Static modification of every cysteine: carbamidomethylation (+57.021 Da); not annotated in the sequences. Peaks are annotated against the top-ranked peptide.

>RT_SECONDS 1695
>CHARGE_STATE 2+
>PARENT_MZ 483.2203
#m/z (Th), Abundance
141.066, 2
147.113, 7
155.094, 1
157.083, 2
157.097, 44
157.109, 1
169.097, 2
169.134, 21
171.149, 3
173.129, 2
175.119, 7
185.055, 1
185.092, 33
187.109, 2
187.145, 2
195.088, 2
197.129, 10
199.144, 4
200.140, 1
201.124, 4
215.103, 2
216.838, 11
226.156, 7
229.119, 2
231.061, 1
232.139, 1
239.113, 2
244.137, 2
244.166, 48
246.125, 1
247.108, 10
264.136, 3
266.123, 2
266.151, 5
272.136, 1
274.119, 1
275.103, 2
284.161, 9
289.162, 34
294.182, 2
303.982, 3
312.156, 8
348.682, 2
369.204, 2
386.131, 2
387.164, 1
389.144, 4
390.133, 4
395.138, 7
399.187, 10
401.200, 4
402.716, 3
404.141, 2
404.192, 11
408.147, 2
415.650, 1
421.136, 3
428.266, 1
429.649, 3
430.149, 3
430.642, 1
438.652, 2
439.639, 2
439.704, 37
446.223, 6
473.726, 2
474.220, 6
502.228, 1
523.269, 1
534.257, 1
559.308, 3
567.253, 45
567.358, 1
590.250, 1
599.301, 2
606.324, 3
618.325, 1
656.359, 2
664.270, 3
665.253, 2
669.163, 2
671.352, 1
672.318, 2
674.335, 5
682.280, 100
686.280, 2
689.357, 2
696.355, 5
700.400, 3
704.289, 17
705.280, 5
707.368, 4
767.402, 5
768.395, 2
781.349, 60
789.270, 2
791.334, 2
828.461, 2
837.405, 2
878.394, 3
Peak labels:
- 682.280: y6
- 781.349: y7
- 567.253: y5
- 157.097: a2
- 439.704: y8^2+
- 289.162: y3
- 185.092: b2
- 169.134: internal-PV-CO
- 404.192: y4
- 399.187: b4
- 197.129: internal-PV
- 284.161: b3
- 312.156: internal-PVD
- 175.119: y1
- 266.151: b3-H2O
- 878.394: y8
- 664.270: y6-H2O
- 187.109: internal-VD-CO
- 215.103: internal-VD
- 665.253: y6-NH3
- 387.164: y4-NH3
- 590.250: internal-PVDYD
- 157.109: y1-H2O
- 272.136: y3-NH3
- 232.139: y2
First choice: SPVDYDGGR
ID confidence: 0.99
Modifications: none; Formula: C40H60N12O16; Theoretical neutral mass: 964.4250 Da; Error: +1.1 ppm; Share of listed intensity explained: 62%; Bond coverage: 8 of 8; Precursor neutral mass: 964.426 Da; Specificity: one end was not made by the enzyme; Residues whose order the peaks leave open: none

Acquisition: The sample comes from Bos taurus. Experimental condition: material: testes parenchyma. Cleavage enzyme: trypsin. Spectra from Q Exactive, fragmentation method HCD.